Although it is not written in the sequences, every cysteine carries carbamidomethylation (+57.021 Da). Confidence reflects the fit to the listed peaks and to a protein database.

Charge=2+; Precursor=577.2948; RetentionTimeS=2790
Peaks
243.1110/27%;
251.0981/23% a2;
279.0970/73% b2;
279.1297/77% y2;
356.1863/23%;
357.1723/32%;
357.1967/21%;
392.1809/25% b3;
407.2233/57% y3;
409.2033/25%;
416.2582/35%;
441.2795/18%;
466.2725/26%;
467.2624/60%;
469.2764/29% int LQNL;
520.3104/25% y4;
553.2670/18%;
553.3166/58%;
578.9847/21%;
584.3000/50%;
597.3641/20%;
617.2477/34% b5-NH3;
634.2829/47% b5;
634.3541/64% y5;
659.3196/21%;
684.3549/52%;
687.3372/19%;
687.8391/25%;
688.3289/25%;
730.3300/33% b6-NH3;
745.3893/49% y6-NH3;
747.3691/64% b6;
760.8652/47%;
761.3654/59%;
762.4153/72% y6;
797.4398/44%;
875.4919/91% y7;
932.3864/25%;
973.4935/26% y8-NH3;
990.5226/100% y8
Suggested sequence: YDLQNLKPY - 0.99
Chemical formula: C54H80N12O16
Calculated mass: 1152.5815 Da
Error: -5.6 ppm
Matched intensity: 54%
Bond coverage: 7 of 8
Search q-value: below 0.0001
Protein: Receptor-type tyrosine-protein phosphatase C (PTPRC, P08575)
Residues: 444-452
Residues whose order the peaks leave open: P8-Y9

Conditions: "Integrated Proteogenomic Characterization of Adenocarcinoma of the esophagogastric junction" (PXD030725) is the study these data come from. The sample was obtained from Homo sapiens. Recorded for this sample: material: esophagogastric junction tissue. Protease for the digest: trypsin. MS used: autoflex.